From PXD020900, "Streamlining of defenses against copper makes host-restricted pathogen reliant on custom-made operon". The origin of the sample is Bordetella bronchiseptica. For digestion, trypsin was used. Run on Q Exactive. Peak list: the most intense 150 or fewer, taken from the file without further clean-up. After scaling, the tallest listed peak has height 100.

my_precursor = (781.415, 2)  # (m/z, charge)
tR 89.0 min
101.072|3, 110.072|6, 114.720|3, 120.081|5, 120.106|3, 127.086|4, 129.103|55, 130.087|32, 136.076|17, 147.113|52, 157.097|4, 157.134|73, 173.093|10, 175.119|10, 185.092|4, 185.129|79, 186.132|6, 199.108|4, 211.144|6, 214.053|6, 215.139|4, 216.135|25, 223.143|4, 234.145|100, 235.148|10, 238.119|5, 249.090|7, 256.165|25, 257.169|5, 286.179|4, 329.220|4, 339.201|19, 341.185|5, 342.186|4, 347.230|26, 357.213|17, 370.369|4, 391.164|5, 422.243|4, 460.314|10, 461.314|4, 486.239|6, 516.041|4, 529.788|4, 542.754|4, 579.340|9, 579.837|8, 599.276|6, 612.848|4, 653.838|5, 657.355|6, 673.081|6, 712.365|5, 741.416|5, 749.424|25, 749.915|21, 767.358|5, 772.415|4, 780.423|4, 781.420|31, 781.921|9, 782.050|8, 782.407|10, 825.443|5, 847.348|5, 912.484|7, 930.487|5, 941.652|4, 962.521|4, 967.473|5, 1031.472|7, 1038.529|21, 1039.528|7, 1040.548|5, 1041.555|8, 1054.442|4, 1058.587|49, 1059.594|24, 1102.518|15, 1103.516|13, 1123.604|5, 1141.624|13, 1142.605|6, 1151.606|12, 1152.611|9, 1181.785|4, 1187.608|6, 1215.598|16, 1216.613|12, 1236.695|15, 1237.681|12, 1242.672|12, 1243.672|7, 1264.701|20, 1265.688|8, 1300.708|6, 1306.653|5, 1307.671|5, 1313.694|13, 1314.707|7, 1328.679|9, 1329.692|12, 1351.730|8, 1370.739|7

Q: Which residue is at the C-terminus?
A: Residue: lysine (K).

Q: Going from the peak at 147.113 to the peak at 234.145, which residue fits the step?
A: The spacing comes out at 87.032. That corresponds to serine (S), residue mass 87.032.

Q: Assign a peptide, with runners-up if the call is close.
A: {"ALATM[+15.9949]PSREELLSK": "near certain"}

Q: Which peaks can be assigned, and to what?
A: y1 147.113, y2 234.145, y3 347.230, y4 460.314, y9 1058.587, y9 2+ 529.788, y11 1306.653, y11 2+ 653.838, b2 185.129, b3 256.165, b4 357.213, b10 1102.518, b11 1215.598, b12 1328.679, y1-H2O 129.103, y1-NH3 130.087, y2-H2O 216.135, y3-H2O 329.220, y9-NH3 1041.555, y10-CH4SO 1141.624, y10-H2O 1187.608, y11-CH4SO 1242.672, b4-H2O 339.201, b5-H2O 486.239, b10-CH4SO 1038.529, b10-H2O 2+ 542.754, b11-CH4SO 1151.606, b13-CH4SO 1351.730, a2 157.134, parent-H2O 2+ 772.415, parent 2+ 781.420, int PS-CO 157.097, int AT 173.093, int PS 185.092, int TM[+15.9949] 249.090, int LAT 286.179, int PSREE 599.276, int PSREEL 712.365, b2 isotope 186.132, y2 isotope 235.148, b3 isotope 257.169, y4 isotope 461.314, parent 2+ isotope 781.921, b10-CH4SO isotope 1039.528, y9 isotope 1059.594, b10 isotope 1103.516, b11-CH4SO isotope 1152.611, y11-CH4SO isotope 1243.672, b12 isotope 1329.692

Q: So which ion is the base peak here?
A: m/z 234.145 corresponds to y2, i.e. the last 2 residues (SK), charge 1+.